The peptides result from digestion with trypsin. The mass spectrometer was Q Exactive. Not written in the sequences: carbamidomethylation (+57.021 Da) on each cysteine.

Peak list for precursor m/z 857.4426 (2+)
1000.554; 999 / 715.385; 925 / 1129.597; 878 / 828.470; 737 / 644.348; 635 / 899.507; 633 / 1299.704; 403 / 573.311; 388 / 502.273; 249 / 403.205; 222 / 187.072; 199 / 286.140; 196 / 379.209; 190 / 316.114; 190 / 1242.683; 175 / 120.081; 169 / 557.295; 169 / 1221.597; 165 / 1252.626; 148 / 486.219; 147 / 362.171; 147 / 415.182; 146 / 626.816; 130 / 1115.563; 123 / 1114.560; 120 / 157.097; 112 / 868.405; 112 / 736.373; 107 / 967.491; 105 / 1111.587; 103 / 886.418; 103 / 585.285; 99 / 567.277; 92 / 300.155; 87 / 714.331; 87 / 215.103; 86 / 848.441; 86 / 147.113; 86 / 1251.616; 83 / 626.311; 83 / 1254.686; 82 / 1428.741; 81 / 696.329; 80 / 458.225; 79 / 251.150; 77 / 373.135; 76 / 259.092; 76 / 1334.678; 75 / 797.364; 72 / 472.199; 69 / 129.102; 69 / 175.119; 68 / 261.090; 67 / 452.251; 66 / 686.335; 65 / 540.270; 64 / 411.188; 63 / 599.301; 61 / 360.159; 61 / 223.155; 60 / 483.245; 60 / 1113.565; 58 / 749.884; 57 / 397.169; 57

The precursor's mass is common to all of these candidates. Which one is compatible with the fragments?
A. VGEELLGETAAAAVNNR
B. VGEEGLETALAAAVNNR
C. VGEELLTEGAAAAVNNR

B, which is VGEEGLETALAAAVNNR. b and y ion matches: 11 for A, 19 for B and 11 for C.

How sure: confident
Fragment assignments: 129.102 [a2], 157.097 [b2], 175.119 [y1], 187.072 [GE internal], 259.092 [EE internal], 286.140 [b3], 300.155 [EGL internal], 316.114 [GEE internal], 373.135 [GEEG internal], 397.169 [b4-H2O], 403.205 [y3], 415.182 [b4], 502.273 [y4], 557.295 [a6], 567.277 [b6-H2O], 573.311 [y5], 585.285 [b6], 644.348 [y6], 686.335 [a7], 714.331 [b7], 715.385 [y7], 797.364 [b8-H2O], 828.470 [y8], 848.441 [parent-H2O++], 868.405 [b9-H2O], 886.418 [b9], 899.507 [y9], 1000.554 [y10], 1111.587 [y11-H2O], 1129.597 [y11], 1242.683 [y12], 1299.704 [y13], 1428.741 [y14]